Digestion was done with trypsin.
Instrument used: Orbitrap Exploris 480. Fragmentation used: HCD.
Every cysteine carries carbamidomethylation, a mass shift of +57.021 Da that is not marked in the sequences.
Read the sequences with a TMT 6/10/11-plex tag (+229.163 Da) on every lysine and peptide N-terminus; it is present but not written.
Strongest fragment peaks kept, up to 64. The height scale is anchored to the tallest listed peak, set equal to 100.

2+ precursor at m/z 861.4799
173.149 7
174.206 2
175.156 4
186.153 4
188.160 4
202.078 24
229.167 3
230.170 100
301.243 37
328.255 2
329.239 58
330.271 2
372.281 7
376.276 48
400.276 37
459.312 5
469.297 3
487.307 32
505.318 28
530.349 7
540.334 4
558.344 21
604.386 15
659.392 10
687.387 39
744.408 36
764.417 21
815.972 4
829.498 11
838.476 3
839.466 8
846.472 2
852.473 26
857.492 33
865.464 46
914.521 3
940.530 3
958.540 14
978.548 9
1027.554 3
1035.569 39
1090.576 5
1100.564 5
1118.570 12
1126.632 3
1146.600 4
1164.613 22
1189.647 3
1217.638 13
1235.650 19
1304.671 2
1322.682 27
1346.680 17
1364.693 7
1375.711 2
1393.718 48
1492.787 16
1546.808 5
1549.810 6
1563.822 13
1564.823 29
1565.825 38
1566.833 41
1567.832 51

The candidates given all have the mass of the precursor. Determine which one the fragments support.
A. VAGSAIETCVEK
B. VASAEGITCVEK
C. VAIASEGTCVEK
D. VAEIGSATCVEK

B, that is, VASAEGITCVEK. b and y ions that find a matching peak: 14 for A, 22 for B, 14 for C and 14 for D.

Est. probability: 99%
Peak annotations: 230.17: intact tag; 301.24: a1; 329.24: b1; 372.28: a2; 376.28: y1; 400.28: b2; 459.31: a3; 469.30: b3-H2O; 487.31: b3; 505.32: y2; 530.35: a4; 540.33: b4-H2O; 558.34: b4; 604.39: y3; 659.39: a5; 687.39: b5; 744.41: b6; 764.42: y4; 829.50: a7; 852.47: parent-H2O^2; 857.49: b7; 865.46: y5; 940.53: b8-H2O; 958.54: b8; 978.55: y6; 1035.57: y7; 1090.58: a9; 1100.56: b9-H2O; 1118.57: b9; 1146.60: y8-H2O; 1164.61: y8; 1189.65: a10; 1217.64: b10; 1235.65: y9; 1304.67: y10-H2O; 1322.68: y10; 1346.68: b11; 1375.71: y11-H2O; 1393.72: y11